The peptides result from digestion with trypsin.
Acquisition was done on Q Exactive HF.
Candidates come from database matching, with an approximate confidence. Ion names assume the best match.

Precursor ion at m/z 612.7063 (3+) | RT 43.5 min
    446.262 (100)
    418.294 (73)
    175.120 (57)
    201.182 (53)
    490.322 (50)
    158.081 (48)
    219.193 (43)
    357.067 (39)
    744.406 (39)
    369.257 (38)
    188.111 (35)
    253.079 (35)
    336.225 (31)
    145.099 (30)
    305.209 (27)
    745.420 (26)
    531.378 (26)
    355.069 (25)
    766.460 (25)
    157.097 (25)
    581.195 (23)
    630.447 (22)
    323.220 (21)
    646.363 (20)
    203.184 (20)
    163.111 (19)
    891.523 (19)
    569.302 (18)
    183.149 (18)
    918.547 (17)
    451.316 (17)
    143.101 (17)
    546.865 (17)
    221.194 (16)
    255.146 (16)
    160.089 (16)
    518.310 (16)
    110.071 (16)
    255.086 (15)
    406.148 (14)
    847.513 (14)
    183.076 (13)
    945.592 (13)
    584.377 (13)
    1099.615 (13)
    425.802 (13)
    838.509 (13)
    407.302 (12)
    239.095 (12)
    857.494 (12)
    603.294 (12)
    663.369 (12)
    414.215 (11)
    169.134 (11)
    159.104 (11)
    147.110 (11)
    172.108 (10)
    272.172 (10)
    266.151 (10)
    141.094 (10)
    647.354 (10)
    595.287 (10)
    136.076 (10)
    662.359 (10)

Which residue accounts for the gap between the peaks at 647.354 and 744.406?
Subtraction gives 97.052, which matches the residue mass of proline (P) (97.053).

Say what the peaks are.
y1 +R 175.120
y2 +P 272.172
y4 +FV 518.310
y5 +E 647.354
y6 +P 744.406
y7 +I 857.494
y9 +IE 1099.615
b1++ +[+304.2054]-K[+304.2054] 369.257
b2++ +I 425.802
b3++ +E 490.322
b4++ +I 546.865
y2-NH3 255.146

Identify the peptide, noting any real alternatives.
[+304.2054]-K[+304.2054]IEIPEFVPR (0.99)

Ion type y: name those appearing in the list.
y1, y2, y4, y5, y6, y7 and y9.